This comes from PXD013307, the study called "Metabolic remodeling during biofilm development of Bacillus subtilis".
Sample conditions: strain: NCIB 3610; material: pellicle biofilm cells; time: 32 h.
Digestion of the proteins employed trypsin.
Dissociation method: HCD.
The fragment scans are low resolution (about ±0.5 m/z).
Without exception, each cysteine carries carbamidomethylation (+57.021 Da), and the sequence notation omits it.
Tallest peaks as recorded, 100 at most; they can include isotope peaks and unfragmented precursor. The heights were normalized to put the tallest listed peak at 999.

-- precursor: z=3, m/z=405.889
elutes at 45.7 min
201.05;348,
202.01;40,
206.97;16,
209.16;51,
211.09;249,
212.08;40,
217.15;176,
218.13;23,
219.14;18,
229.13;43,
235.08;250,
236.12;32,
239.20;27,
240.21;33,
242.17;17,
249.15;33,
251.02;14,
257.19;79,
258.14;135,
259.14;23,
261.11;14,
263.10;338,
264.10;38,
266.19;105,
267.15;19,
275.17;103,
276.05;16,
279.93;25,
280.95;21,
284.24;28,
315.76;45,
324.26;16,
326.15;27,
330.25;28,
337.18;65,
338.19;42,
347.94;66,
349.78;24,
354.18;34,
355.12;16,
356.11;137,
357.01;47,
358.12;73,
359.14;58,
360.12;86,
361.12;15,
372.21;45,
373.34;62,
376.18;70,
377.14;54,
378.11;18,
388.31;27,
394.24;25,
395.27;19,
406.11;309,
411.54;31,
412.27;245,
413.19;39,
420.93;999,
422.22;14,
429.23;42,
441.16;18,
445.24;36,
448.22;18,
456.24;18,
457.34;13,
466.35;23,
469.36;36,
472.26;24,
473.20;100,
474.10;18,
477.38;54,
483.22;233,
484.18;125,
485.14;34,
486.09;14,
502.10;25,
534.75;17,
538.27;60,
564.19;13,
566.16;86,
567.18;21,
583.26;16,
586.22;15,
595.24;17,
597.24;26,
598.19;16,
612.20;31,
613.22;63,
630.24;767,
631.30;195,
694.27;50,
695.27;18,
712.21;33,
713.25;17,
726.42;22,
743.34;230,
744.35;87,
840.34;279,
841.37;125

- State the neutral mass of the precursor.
  (m/z − 1.00728) × 3 = 1214.645 Da.

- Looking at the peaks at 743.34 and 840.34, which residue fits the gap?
  The peaks are 97.00 apart, matching proline (P) with residue mass 97.05.

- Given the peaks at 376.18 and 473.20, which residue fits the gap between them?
  Between the peaks lies a gap of 97.02, matching proline (P), for which the residue mass is 97.05.

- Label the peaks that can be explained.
  y5³⁺ 211.09
a2 235.08
y2-NH3 258.14
b2 263.10
y2 275.17
y6²⁺ 372.21
b3 376.18
y3 412.27
y3 isotope 413.19
y7²⁺ 420.93
b4 473.20
b4 isotope 474.10
y4 483.22
y5 630.24
y5 isotope 631.30
y6 743.34
y6 isotope 744.35
y7 840.34
y7 isotope 841.37

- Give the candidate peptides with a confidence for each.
  FDIPIFAHQK (99%)

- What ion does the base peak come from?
  The peak at m/z 420.93 comes from y7²⁺, that is, the last 7 residues (PIFAHQK), charge 2+.

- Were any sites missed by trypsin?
  No.